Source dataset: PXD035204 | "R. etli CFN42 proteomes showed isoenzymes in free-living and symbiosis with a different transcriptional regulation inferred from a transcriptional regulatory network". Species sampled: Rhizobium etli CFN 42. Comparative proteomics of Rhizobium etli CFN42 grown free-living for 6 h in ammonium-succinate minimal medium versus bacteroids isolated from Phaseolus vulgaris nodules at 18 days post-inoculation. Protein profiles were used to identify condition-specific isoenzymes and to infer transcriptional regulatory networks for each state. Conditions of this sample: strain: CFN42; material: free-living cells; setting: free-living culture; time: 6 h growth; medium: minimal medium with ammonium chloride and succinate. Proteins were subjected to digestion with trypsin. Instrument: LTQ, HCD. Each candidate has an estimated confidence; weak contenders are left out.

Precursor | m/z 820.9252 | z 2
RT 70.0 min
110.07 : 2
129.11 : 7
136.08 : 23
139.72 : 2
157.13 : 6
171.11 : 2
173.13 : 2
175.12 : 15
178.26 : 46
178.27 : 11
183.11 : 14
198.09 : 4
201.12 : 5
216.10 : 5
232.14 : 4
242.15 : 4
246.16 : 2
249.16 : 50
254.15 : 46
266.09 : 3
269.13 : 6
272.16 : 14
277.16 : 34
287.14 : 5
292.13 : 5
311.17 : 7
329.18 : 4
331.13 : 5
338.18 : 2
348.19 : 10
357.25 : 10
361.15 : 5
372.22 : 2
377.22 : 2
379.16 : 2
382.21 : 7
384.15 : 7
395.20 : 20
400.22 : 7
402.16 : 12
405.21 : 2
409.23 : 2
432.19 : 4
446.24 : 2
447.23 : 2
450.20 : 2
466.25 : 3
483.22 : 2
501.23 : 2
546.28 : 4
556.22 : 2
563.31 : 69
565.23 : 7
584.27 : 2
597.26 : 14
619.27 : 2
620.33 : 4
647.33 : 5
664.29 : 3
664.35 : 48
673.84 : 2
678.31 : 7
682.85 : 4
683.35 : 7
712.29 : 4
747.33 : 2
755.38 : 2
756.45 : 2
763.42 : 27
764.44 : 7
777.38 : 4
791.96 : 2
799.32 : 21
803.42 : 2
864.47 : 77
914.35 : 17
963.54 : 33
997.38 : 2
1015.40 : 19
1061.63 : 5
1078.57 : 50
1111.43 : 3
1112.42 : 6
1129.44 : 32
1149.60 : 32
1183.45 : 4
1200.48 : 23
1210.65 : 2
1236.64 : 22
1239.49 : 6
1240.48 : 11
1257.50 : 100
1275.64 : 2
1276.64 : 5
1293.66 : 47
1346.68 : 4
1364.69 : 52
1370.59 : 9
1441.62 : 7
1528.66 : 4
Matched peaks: 175.12 y1 +R, 409.23 y3 +PH, 466.25 y4 +G, 563.31 y5 +P, 664.35 y6 +T, 763.42 y7 +V, 864.47 y8 +T, 963.54 y9 +V, 1078.57 y10 +D, 1149.60 y11 +A, 1236.64 y12 +S, 1293.66 y13 +G, 647.33 y13 2+, 1364.69 y14 +A, 682.85 y14 2+, 277.16 b2 +IY, 348.19 b3 +A, 405.21 b4 +G, 678.31 b7 +SAD, 777.38 b8 +V, 546.28 y5-NH3, 1275.64 y13-H2O, 1276.64 y13-NH3, 1346.68 y14-H2O, 673.84 y14-H2O 2+, 755.38 y15-H2O 2+, 249.16 a2, 377.22 a4, 173.13 int(VT-CO), 183.11 int(VT-H2O), 198.09 int(AGS-H2O), 201.12 int(VT), 216.10 int(AGS), 287.14 int(AGSA), 292.13 int(YAG), 331.13 int(GSAD), 379.16 int(YAGS), 110.07 imm(H), 136.08 imm(Y)
Best hit: IYAGSADVTVTPGPHR
Reliability: 99%
Competing matches: nothing close
PTMs: none
Elemental formula: C72H113N21O23
Calculated mass: 1639.8318 Da
Precursor error: +2.5 ppm
Bonds covered: 13 of 15
Source protein: Hypothetical conserved protein (RHE_CH00885, Q2KBU0)
Protein positions: 106-121
Species: Rhizobium etli
Measured neutral mass: 1639.836 Da